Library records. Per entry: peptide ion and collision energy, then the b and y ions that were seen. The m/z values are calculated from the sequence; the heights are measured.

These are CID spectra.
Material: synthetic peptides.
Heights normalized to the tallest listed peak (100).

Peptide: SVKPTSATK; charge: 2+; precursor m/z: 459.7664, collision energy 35
147.113 2 y1
187.108 5 b2
248.160 2 y2
254.142 1 y5++
257.155 1 b5++
302.669 1 y6++
315.203 2 b3
319.198 1 y3
336.190 1 b7++
366.716 73 y7++
386.714 1 b8++
406.230 2 y4
412.255 1 b4
416.250 2 y8++
507.277 2 y5
513.303 1 b5
600.335 1 b6
604.330 100 y6
671.372 2 b7
732.425 25 y7
772.420 4 b8
831.493 1 y8

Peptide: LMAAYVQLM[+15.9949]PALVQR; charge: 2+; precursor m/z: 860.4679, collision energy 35
245.132 1 b2
303.178 6 y2
316.169 1 b3
387.206 2 b4
402.246 27 y3
472.273 1 y8++
515.330 11 y4
536.303 4 y9++
550.269 7 b5
585.837 1 y10++
586.367 3 y5
649.338 15 b6
667.368 3 y11++
683.420 100 y6
702.887 4 y12++
738.406 6 y13++
777.396 11 b7
803.926 2 y14++
830.455 50 y7
890.480 18 b8
943.539 24 y8
1037.516 61 b9
1071.598 41 y9
1134.569 1 b10
1170.666 23 y10
1205.606 7 b11
1318.690 29 b12
1333.730 9 y11
1404.767 2 y12
1417.758 9 b13
1475.804 1 y13
1545.817 5 b14

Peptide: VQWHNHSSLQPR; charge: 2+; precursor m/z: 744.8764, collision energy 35
228.134 5 b2
272.172 13 y2
344.193 1 y6++
400.230 11 y3
401.691 1 b6++
414.214 6 b3
445.207 1 b7++
469.744 2 y8++
488.723 1 b8++
513.314 6 y4
538.273 21 y9++
545.265 1 b9++
551.273 13 b4
600.346 21 y5
609.294 1 b10++
631.313 100 y10++
657.821 2 b11++
665.315 23 b5
687.378 46 y6
695.342 10 y11++
802.374 17 b6
824.437 59 y7
889.406 10 b7
938.480 84 y8
976.438 2 b8
1075.539 42 y9
1089.522 11 b9
1217.581 34 b10
1261.619 26 y10
1314.634 1 b11
1389.677 1 y11

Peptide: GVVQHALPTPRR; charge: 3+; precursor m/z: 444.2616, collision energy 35
157.097 6 b2
175.119 2 y1
214.640 2 y3++
256.166 5 b3
261.145 1 b5++
265.164 1 y4++
313.690 11 y5++
331.220 1 y2
370.232 12 y6++
384.224 1 b4
401.732 2 b8++
405.751 31 y7++
428.273 5 y3
452.256 2 b9++
474.280 75 y8++
521.283 7 b5
538.310 63 y9++
578.833 6 b11++
587.844 100 y10++
592.320 5 b6
626.373 4 y5
637.378 1 y11++
705.404 5 b7
739.457 1 y6
802.457 1 b8
810.494 1 y7
903.505 1 b9
947.553 1 y8
1000.557 1 b10

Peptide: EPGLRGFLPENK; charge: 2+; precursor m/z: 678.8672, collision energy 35
227.103 4 b2
261.156 12 y2
284.124 2 b3
374.205 2 y6++
379.203 3 b7++
390.198 3 y3
397.208 1 b4
484.272 3 b9++
487.251 30 y4
537.309 5 y9++
553.309 10 b5
565.819 9 y10++
600.335 9 y5
605.814 13 b11++
610.331 4 b6
614.346 100 y11++
747.404 2 y6
757.399 1 b7
804.425 96 y7
870.483 29 b8
960.526 4 y8
967.536 6 b9
1073.610 1 y9
1096.579 23 b10
1130.632 2 y10
1210.621 18 b11
1227.684 3 y11

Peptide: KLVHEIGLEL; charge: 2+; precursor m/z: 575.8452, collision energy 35
242.186 1 b2
261.145 4 y2
304.182 1 b5++
341.255 4 b3
360.724 1 b6++
374.229 1 y3
389.235 1 b7++
431.250 5 y4
445.777 11 b8++
455.256 1 y8++
478.314 8 b4
510.298 100 b9++
511.798 1 y9++
544.334 5 y5
607.356 6 b5
673.377 3 y6
720.440 17 b6
777.462 4 b7
810.436 10 y7
890.546 27 b8
909.504 3 y8
1019.588 4 b9
1022.588 3 y9

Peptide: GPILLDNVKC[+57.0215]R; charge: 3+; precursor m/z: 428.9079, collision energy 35
155.081 6 b2
168.078 1 y2++
175.119 1 y1
232.126 1 y3++
268.166 7 b3
281.660 1 y4++
335.150 1 y2
338.682 7 y5++
381.250 5 b4
396.195 12 y6++
452.737 48 y7++
463.245 1 y3
494.334 2 b5
509.279 100 y8++
562.313 1 y4
565.821 33 y9++
609.361 1 b6
614.348 1 y10++
676.356 1 y5
723.404 1 b7
791.383 1 y6
822.472 1 b8
904.467 1 y7

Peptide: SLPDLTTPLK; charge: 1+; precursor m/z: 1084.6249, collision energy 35
357.250 35 y3
413.203 2 b4
458.297 20 y4
526.287 5 b5
559.345 15 y5
627.335 3 b6
672.429 49 y6
728.383 5 b7
787.456 3 y7
825.435 1 b8
884.509 100 y8
938.519 3 b9
997.593 3 y9